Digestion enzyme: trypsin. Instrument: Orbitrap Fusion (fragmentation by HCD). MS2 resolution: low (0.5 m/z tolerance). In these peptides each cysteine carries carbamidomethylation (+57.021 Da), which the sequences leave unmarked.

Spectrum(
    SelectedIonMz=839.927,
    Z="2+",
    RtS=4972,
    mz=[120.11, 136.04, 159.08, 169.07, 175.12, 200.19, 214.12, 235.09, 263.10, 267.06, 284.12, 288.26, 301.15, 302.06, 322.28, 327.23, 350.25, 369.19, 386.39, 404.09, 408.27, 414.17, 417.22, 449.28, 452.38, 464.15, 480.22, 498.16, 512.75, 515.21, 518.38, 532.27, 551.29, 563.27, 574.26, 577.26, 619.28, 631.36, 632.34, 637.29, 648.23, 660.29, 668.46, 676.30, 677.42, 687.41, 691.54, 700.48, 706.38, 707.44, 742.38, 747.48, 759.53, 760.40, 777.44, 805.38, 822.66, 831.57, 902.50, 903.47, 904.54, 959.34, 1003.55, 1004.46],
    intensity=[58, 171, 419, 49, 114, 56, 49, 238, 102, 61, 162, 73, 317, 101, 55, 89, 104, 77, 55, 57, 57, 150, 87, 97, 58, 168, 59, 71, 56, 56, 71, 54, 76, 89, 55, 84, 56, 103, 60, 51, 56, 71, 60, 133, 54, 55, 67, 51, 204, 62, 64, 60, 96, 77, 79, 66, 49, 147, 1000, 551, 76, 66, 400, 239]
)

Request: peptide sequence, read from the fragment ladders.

Neutral mass 1677.839 Da (precursor m/z 839.927, 2+).

The y ladder begins at 19.018 (water plus a proton) and is read from the C-terminus:
y1 175.12: +156.10 = R
y2 288.26: +113.14 = L/I
y3 417.22: +128.96 = E
y4 532.27: +115.05 = D
y5 619.28: +87.01 = S
y6 706.38: +87.10 = S
y7 805.38: +99.00 = V
y8 902.50: +97.12 = P
y9 1003.55: +101.05 = T
Delta mass, final y ion to intact peptide (MH+): 675.30 = an unresolved gap

Series: b; read from: N-terminus; start: a proton (1.007):
b2 263.10: +262.09 = a gap consistent with D + F, or D + M(+15.99), or M + M, or V + Y
b3 449.28: +186.18 = W
b4 563.27: +113.99 = N
b5 676.30: +113.03 = L/I
b6 777.44: +101.14 = T

Combined: (262.09 Da)WNLTPVSSDELR. These steps give only the mass of each gap. L stands for leucine or isoleucine, which have the same mass.

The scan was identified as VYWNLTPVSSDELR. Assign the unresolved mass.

VY weighs 262.132, for the gap of 262.09.
The whole peptide comes to 1677.836 Da, against 1677.839 measured.

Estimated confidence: confident, 99%
Interpreted peaks:
y1	175.12
y2	288.26
y3	417.22
y4	532.27
y5	619.28
y6	706.38
y7	805.38
y8	902.50
y9	1003.55
b2	263.10
b3	449.28
b4	563.27
b5	676.30
b6	777.44
y4-NH3	515.21
b6-H2O	759.53
a2	235.09
imm(Y)	136.04
imm(W)	159.08
b5 iso1	677.42
y6 iso1	707.44
y8 iso1	903.47
y9 iso1	1004.46